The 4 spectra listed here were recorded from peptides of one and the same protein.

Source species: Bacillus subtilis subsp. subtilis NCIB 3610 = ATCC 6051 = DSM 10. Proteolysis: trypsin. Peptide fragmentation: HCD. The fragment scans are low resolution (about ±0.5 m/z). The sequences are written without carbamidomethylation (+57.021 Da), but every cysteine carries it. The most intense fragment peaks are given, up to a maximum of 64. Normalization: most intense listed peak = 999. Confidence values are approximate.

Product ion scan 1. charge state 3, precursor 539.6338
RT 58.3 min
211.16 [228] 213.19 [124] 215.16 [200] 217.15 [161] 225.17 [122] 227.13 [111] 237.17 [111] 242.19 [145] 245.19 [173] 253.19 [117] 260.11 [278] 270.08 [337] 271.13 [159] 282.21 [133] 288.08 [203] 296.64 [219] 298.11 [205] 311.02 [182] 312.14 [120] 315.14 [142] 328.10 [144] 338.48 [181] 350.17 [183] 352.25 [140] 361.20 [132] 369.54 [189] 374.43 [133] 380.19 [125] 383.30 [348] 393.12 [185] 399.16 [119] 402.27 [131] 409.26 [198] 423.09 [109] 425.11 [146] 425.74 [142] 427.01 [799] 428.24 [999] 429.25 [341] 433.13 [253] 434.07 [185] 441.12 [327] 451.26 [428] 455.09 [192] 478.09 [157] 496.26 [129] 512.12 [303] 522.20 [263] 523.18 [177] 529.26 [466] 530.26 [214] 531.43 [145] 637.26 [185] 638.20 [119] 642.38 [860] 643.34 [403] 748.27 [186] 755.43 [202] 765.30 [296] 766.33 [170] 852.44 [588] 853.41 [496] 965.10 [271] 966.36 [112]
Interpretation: WTYWQPLITPALK
Estimated probability: 0.99
Assignments: y2 (260.11); b2-H2O (270.08); b2 (288.08); b5^2 (383.30); y8^2 (427.01); y4 (428.24); y4 isotope (429.25); b3-H2O (433.13); b3 (451.26); y5 (529.26); y5 isotope (530.26); b4 (637.26); y6 (642.38); y6 isotope (643.34); b5-NH3 (748.27); y7 (755.43); b5 (765.30); b5 isotope (766.33); y8 (852.44)

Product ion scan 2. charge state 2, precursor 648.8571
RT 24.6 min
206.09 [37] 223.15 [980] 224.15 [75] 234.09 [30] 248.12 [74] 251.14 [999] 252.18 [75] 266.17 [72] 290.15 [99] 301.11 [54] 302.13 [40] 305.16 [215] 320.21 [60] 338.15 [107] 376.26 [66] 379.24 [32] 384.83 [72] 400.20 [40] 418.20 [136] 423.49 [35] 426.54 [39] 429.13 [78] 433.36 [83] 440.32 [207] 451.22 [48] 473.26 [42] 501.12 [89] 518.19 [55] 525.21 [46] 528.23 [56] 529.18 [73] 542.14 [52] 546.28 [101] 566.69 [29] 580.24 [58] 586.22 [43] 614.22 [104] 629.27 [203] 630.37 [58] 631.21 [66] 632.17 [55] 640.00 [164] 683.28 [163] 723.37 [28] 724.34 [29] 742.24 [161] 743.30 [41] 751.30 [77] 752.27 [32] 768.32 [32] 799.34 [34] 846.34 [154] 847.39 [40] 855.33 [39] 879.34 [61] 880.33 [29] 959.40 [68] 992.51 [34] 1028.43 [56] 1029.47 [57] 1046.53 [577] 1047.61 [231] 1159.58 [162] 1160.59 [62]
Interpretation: HLSIYHQIGTK
Estimated probability: 0.99
Assignments: a2 (223.15); y2 (248.12); b2 (251.14); y3 (305.16); b3-H2O (320.21); b3 (338.15); y4-H2O (400.20); y4 (418.20); b7^2 (440.32); b4 (451.22); y5-H2O (528.23); y5-NH3 (529.18); y5 (546.28); y10^2 (580.24); b5 (614.22); precursor-H2O^2 (640.00); y6 (683.28); a6 (723.37); b6 (751.30); b6 isotope (752.27); y7 (846.34); y7 isotope (847.39); b7 (879.34); b7 isotope (880.33); y8 (959.40); b8 (992.51); y9-H2O (1028.43); y9-NH3 (1029.47); y9 (1046.53); y9 isotope (1047.61); y10 (1159.58); y10 isotope (1160.59)

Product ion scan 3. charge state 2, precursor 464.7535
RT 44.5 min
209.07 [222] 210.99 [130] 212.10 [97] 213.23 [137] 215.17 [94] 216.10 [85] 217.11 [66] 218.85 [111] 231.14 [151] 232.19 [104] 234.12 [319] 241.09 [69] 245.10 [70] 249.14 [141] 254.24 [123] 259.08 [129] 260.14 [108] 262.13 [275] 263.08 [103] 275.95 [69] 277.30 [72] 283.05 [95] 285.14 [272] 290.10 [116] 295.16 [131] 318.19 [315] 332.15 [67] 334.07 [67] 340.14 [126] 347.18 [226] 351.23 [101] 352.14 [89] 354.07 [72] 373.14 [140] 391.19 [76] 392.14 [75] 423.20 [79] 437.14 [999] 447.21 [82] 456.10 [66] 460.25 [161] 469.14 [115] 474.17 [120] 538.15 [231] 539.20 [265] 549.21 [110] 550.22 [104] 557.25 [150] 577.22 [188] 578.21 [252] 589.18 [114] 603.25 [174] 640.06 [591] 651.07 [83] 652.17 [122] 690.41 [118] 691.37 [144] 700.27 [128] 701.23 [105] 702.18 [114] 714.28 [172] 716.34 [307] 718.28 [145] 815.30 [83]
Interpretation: [-17.0265]-QVEELLSK
Estimated probability: 0.99
Assignments: b2 (210.99); y2 (234.12); y5^2 (295.16); b3 (340.14); y3 (347.18); y4 (460.25); b4 (469.14); y5 (589.18); y6 (718.28)

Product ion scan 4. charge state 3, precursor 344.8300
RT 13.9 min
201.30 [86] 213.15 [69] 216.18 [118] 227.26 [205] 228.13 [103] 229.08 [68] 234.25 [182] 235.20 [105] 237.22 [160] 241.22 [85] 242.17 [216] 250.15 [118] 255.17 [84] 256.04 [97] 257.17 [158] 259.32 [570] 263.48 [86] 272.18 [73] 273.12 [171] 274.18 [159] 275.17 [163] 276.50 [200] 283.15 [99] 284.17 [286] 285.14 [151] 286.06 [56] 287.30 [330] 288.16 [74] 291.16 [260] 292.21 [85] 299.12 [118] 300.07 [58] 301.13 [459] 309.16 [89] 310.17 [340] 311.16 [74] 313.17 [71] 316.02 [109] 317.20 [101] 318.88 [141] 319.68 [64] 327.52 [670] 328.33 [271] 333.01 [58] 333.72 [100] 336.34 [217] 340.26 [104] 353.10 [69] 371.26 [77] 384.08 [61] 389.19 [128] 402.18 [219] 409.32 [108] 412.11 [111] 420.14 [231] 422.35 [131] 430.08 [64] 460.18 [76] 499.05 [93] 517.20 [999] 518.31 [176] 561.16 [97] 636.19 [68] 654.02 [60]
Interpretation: NTYHPEGSK
Estimated probability: 0.99
Assignments: b2 or y2-H2O (216.18); y2 (234.25); y5^2 (259.32); y3 (291.16); y6^2 (327.52); y7^2 (409.32); y4 (420.14); y5 (517.20); y5 isotope (518.31)

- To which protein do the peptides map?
  Uncharacterized protein YjcH (yjcH, O31630).

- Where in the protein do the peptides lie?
  QVEELLSK (58-65), NTYHPEGSK (86-94), HLSIYHQIGTK (172-182), WTYWQPLITPALK (225-237).

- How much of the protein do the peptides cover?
  Residue count: 41 covered of 240 total (17%).